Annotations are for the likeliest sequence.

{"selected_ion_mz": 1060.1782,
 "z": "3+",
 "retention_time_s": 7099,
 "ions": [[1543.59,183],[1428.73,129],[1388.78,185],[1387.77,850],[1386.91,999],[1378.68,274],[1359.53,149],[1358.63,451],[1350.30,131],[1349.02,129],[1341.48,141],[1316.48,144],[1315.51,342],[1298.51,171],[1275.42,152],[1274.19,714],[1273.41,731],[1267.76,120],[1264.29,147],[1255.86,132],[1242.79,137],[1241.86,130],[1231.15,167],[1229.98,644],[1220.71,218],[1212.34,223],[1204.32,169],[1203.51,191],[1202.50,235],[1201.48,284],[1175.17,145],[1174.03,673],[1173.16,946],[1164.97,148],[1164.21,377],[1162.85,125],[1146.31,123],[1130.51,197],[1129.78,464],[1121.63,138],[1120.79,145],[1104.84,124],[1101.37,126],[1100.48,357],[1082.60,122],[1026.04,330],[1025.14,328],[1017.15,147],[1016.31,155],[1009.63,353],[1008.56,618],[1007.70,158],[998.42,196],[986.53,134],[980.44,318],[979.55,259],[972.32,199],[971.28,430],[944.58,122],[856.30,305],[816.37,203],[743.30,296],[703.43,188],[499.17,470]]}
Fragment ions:
- 499.17: y4
- 743.30: y6
- 856.30: y7
- 971.28: y8
- 1100.48: y9
- 1201.48: y10
- 1315.51: y11
- 1428.73: y12
- 1543.59: y13
- 1008.56: y18++
- 1129.78: y20++
- 1173.16: y21++
- 1229.98: y22++
- 1273.41: y23++
- 1358.63: y25++
- 1386.91: y26++
- 998.42: y28+++
- 1104.84: b22++
- 1298.51: y11-NH3
- 816.37: b9-H2O
- 980.44: y17++ or b20-H2O++
- 1220.71: y22-H2O++ or b13
- 972.32: y8 13C
- 1101.37: y9 13C
- 1316.48: y11 13C
Suggested sequence: DAGYGGLSLSIEGPSK[Label:2H(4)]VDINTEDLEDGTC[Carbamidomethyl]R[Label:13C(6)]
Chance of being right: 0.99
PTMs: a SILAC label on K16, carbamidomethylation on C29 and a heavy SILAC label on R30
Calculated mass: 3177.5017 Da
Backbone bonds with an ion: 17 of 29
Protein match: Filamin-A (FLNA, P21333)
Position in protein: 2074-2103
Organism: Homo sapiens
Residues whose order the peaks leave open: D1-A2, G3-Y4, G6-L7, I11-E12, G13-V17, E25-D26, G27-R30

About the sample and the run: The sample was sourced from Homo sapiens. SILAC-labelled (light/medium/heavy) RPE-1 cells lysed in NP40 buffer; GFP nanotrap immunoisolation; pooled beads eluted in LDS buffer; SDS-PAGE separation; LC-MS/MS on LTQ Orbitrap Velos. The sample: strain: RPE-1; material: cell lysate; extract: GFP nanotrap immunoprecipitation; silac channels: GFP (light), GFP-SNX3 (medium), GFP-SNX12 (heavy). Digestion of the proteins employed trypsin. Acquisition: CID on LTQ Orbitrap Velos. The fragment scans are low resolution (about ±0.5 m/z).